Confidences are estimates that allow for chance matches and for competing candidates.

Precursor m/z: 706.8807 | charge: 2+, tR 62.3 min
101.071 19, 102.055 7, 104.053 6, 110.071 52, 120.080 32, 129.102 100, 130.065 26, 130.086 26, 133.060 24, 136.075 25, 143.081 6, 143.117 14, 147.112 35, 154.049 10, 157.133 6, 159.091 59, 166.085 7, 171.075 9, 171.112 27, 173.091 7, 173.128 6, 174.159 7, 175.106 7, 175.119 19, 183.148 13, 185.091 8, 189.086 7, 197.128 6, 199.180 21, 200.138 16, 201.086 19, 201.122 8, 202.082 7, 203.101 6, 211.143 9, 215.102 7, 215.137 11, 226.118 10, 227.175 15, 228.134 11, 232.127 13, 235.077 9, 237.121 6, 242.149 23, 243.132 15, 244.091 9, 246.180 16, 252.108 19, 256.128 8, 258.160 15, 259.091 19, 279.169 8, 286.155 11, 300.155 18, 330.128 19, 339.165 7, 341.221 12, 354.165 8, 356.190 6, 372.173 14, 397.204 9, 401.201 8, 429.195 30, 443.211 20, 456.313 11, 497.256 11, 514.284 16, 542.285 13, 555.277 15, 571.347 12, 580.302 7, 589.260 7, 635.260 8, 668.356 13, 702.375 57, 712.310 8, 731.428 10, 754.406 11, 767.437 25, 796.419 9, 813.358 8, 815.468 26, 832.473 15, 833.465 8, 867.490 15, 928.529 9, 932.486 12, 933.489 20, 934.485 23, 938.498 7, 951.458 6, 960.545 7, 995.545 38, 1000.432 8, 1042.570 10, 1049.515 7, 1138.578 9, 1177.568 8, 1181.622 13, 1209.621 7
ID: AKPESIQIQWVN [0.90]
PTMs: none; Elemental formula: C64H101N17O19; Monoisotopic mass: 1411.7460 Da; Precursor error: +0.6 ppm; Intensity explained: 15%; From protein: Iron-sulfur cluster carrier protein (VC_1037, Q9KT68); Location: 371-382; Precursor neutral mass: 1411.747 Da; Order taken from the database: A1-K2, P3-Q7
Matched peaks:
133.060  y1
232.127  y2
200.138  b2
754.406  b7
867.490  b8
995.545  b9
1181.622  b10
215.102  y2-NH3
101.071  Imm-Q
102.055  Imm-E
159.091  Imm-W

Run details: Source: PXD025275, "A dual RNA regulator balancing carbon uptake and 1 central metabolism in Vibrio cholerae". Sample: Vibrio cholerae O1 biovar El Tor str. N16961. Sample details: material: cell lysate immunoprecipitate; genotype: wild type with SPA-tagged vcdP over-expression plasmid; treatment: anti-FLAG pull-down; medium: LB; time: mid-log phase. Protease: trypsin. Acquisition: HCD on Q Exactive Plus.